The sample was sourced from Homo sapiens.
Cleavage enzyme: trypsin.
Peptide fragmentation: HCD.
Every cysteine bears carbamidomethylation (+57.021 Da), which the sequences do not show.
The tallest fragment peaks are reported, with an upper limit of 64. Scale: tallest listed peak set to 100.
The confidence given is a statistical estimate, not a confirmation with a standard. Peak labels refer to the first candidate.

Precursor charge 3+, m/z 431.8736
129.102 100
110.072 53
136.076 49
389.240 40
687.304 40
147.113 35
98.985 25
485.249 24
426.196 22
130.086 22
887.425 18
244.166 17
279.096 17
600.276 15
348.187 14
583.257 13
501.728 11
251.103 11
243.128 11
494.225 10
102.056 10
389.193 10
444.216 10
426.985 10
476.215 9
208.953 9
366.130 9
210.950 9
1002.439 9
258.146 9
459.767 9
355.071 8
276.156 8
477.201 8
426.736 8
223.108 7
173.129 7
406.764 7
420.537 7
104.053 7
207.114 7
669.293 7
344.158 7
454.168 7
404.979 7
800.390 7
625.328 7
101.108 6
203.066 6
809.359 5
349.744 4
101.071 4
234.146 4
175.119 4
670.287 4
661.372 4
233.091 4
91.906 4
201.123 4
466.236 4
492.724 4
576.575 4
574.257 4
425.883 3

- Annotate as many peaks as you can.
  y1 +K = 147.113 | y2 +S = 234.146 | y3 +N = 348.187 | y4 +H = 485.249 | y4++ = 243.128 | y5 +D = 600.276 | y6 +S = 687.304 | y6++ = 344.158 | y7 +L = 800.390 | y8 +S = 887.425 | y8++ = 444.216 | y9 +D = 1002.439 | y9++ = 501.728 | y10++ +Y = 583.257 | b4 = 494.225 | b7 +LSD = 809.359 | b10++ +HNS = 574.257 | y1-H2O = 129.102 | y1-NH3 = 130.086 | y6-H2O = 669.293 | y6-NH3 = 670.287 | y9-H2O++ = 492.724 | b4-H2O = 476.215 | b4-NH3 = 477.201 | a1 = 101.108 | precursor-NH3+++ = 426.196 | internal SL-CO = 173.129 | internal SL = 201.123 | internal DS = 203.066 | internal YD-CO = 251.103 | internal YD = 279.096 | internal YDS = 366.130 | internal SDHN = 454.168 | imm H = 110.072 | imm Y = 136.076

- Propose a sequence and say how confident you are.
  KYDSLSDHNSK (99%)

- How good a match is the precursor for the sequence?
  From the calculated m/z, 431.8738, an error of -0.6 ppm follows.

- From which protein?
  Zinc fingers and homeoboxes protein 2 (ZHX2, Q9Y6X8), residues 121 to 131.

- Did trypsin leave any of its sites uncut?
  Yes, 1: after K1.

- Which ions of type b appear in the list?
  b4, b7 and b10.